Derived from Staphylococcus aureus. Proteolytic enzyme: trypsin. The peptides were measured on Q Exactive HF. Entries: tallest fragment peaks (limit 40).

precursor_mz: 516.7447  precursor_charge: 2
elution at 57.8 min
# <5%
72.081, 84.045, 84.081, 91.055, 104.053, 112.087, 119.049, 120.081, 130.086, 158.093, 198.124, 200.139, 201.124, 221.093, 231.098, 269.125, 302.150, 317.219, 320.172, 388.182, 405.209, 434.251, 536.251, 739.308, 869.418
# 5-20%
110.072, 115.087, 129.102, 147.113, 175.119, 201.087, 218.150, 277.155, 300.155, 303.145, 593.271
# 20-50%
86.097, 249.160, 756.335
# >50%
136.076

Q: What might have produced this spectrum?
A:
1. YLYGMTER [99%]

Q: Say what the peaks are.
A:
- 84.045: imm. E-H2O
- 86.097: imm. L/I
- 104.053: imm. M
- 112.087: imm. R-NH3
- 136.076: imm. Y
- 158.093: y1-NH3
- 175.119: y1
- 221.093: internal-YG
- 231.098: internal-TE
- 249.160: a2
- 277.155: b2
- 388.182: y3-NH3
- 405.209: y3
- 536.251: y4
- 593.271: y5
- 739.308: y6-NH3
- 756.335: y6
- 869.418: y7

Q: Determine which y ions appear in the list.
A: y1, y3, y4, y5, y6 and y7.

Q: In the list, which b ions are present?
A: b2.

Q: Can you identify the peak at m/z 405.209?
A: The annotation at m/z 405.209 is y3, which stands for the last 3 residues (TER), charge 1+.